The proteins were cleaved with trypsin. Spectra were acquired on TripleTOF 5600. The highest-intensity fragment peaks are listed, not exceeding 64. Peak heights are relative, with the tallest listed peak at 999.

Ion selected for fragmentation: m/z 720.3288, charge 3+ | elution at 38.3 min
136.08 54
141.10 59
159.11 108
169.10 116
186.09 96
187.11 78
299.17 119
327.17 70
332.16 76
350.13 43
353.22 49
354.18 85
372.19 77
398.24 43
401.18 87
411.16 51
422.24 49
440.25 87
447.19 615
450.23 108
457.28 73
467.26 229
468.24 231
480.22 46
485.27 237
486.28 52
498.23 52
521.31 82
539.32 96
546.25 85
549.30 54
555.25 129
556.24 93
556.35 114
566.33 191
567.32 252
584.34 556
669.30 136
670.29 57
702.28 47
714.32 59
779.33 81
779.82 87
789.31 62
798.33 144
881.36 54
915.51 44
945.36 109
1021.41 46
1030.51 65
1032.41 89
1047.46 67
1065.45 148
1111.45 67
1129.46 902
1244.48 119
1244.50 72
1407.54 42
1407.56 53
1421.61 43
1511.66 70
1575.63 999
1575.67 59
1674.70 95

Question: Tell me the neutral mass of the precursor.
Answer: A neutral mass of 2157.965 Da follows from (m/z − 1.00728) × 3.

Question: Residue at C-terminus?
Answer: S, that is, serine.

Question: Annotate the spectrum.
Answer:
401.18,y4
498.23,y5
555.25,y6
669.30,y7
798.33,y8
945.36,y9
1032.41,y10
1129.46,y11
1244.48,y12
1407.54,y13
1575.63,y15
1674.70,y16
187.11,b2
372.19,b4
485.27,b5
584.34,b6
915.51,b9
1030.51,b10
480.22,y5-H2O
1065.45,y11-CH4SO
1111.45,y11-H2O
779.33,y15-H2O(2+)
779.82,y15-NH3(2+)
169.10,b2-H2O
354.18,b4-H2O
467.26,b5-H2O
468.24,b5-NH3
566.33,b6-H2O
567.32,b6-NH3
159.11,a2
457.28,a5
714.32,prec-H2O(3+)
299.17,internal ANL
332.16,internal PAY
350.13,internal AYD
398.24,internal VANL
447.19,internal PAYD
136.08,Y immonium

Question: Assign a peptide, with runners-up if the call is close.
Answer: {"SVANLVPAYDPSM[+15.9949]ENGPHGTS": "near certain, 99%"}

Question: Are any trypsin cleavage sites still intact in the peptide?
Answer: No.

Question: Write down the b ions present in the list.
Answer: b2, b4, b5, b6, b9 and b10.

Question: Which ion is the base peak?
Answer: That's y15 at m/z 1575.63, in other words the last 15 residues (PAYDPSMENGPHGTS), charge 1+.

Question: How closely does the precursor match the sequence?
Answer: The theoretical value, m/z 720.3285, yields a relative error of +0.4 ppm.